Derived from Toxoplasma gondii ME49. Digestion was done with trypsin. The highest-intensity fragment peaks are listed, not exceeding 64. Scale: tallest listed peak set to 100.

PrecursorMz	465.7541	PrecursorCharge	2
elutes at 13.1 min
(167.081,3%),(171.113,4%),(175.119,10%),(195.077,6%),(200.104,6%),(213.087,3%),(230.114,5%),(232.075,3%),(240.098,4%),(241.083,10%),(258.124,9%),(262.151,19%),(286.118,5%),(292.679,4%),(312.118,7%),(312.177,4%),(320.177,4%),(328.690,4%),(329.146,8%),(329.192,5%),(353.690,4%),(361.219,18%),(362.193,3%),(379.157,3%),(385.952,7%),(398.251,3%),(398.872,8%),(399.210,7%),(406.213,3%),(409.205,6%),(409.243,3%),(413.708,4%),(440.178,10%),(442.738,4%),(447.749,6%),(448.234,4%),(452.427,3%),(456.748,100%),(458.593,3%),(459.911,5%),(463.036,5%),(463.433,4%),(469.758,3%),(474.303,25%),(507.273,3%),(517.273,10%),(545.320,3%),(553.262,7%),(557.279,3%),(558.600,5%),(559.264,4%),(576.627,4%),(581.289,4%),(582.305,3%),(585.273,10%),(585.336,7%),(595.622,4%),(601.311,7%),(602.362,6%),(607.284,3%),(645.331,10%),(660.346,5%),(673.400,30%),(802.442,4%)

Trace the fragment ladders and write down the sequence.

The precursor has m/z 465.7541 and charge 2+, which gives a neutral mass of 929.494 Da.

y series, read from the C-terminus, beginning at water plus a proton (19.018):
y1 175.119: +156.101 = R
y2 262.151: +87.032 = S
y3 361.219: +99.068 = V
y4 474.303: +113.084 = L/I
y5 602.362: +128.059 = Q
y6 673.400: +71.038 = A
y7 802.442: +129.042 = E
How far from the last y ion to MH+? 128.06 = Q

Answer: the peptide is QEAQLVSR, with calculated mass 929.493 Da. The ladders do not distinguish L from I.

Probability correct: 99%
Ions assigned:
175.119 y1
200.104 AQ internal
230.114 a2
240.098 b2-H2O
241.083 b2-NH3
262.151 y2
292.679 y5-H2O^2
312.118 b3-NH3
328.690 y6-NH3^2
329.146 b3
361.219 y3
440.178 b4-NH3
456.748 precursor-H2O^2
474.303 y4
553.262 b5-NH3
585.336 y5-NH3
602.362 y5
673.400 y6
802.442 y7